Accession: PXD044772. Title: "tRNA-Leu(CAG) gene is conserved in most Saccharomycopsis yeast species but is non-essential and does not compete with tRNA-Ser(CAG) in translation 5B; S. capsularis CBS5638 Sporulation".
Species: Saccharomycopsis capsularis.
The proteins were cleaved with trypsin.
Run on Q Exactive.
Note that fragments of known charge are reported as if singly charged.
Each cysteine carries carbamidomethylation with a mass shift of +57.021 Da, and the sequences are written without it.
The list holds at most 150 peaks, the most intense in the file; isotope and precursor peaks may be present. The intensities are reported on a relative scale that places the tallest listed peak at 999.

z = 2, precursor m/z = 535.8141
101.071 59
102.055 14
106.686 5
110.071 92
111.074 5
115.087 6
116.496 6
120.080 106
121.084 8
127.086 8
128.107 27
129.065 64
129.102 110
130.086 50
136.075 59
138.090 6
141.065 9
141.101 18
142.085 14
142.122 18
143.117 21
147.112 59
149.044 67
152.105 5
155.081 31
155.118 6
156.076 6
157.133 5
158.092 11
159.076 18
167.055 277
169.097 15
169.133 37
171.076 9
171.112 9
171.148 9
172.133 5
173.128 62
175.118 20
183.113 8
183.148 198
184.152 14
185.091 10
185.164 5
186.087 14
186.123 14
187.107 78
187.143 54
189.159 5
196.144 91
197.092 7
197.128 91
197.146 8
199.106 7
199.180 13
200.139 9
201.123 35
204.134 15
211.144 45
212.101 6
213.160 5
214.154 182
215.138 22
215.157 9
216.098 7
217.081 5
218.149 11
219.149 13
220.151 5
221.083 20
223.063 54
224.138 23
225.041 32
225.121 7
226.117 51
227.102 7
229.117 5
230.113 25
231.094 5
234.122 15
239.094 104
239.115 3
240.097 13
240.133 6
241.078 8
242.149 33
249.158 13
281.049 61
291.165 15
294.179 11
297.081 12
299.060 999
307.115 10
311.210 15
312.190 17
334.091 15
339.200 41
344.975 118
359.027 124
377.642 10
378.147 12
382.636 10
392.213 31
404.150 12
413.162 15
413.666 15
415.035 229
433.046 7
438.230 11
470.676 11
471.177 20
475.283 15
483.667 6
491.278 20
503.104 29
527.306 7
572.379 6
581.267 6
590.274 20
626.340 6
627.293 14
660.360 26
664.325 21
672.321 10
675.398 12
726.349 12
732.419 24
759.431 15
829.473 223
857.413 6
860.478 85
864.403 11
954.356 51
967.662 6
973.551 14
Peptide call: QIPGALVSTGK
Estimated confidence: firm
Modifications: none
Calculated mass: 1069.6132 Da
Error: +0.5 ppm
Share of listed intensity explained: 19%
Bonds covered: 7 of 10
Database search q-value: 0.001
Measured neutral mass: 1069.614 Da
Residues the ladder does not order: Q1-I2, A5-L6, S8-T9
Fragment ions:
101.071: a1
129.102: y1-H2O
130.086: y1-NH3
147.112: y1
186.123: y2-H2O
187.107: y2-NH3
204.134: y2
214.154: a2
215.157: a2 iso1
224.138: b2-H2O
225.121: b2-NH3
242.149: b2
311.210: a3
339.200: b3
392.213: y4
491.278: y5
527.306: precursor-NH3^2
675.398: y7
732.419: y8
829.473: y9